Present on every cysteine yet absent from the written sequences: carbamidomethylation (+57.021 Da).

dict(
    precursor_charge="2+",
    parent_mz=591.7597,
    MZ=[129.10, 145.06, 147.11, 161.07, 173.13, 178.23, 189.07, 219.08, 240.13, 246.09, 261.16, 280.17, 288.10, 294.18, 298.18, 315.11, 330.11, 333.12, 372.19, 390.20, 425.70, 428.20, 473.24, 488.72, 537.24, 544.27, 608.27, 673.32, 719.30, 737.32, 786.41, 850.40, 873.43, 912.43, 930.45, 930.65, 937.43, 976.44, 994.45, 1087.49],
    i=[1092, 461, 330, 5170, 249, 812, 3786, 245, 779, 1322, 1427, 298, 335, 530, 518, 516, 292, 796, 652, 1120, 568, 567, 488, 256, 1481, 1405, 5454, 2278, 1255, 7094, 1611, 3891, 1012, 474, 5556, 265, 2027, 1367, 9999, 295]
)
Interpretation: GMGSLEAM[Oxidation]ENK, probability 99%
Modified residues: oxidation on M8 | Formula: C46H79N13O19S2 | Monoisotopic mass: 1181.5057 Da | Precursor error: -0.7 ppm | Bonds covered: 9 of 10 | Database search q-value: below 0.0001 | Stretches of unproven order: G1-M2
Ion assignments: 129.10 y_1-H2O, 145.06 int. GS, 147.11 y_1, 161.07 a_2, 189.07 b_2, 219.08 int. AM[Oxidation], 246.09 b_3, 261.16 y_2, 315.11 b_4-H2O, 333.12 b_4, 372.19 y_3-H2O, 390.20 y_3, 425.70 y_7++, 428.20 b_5-H2O, 473.24 y_4-CH4SO, 488.72 y_9-H2O++, 537.24 y_4, 544.27 y_5-CH4SO, 608.27 y_5, 673.32 y_6-CH4SO, 719.30 y_6-H2O, 737.32 y_6, 786.41 y_7-CH4SO, 850.40 y_7, 873.43 y_8-CH4SO, 930.45 y_9-CH4SO, 937.43 y_8, 976.44 y_9-H2O, 994.45 y_9

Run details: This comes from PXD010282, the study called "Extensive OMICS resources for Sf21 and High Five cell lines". Species in the dataset: Spodoptera frugiperda and Trichoplusia ni. Sample conditions: strain: High Five; material: cells; extract: tryptic peptides, high pH reversed-phase prefractionated; method: MaxQuant Andromeda peak list, HCD FTMS. Protease: trypsin. Where isotope peaks gave a fragment's charge, it was converted to its singly charged m/z.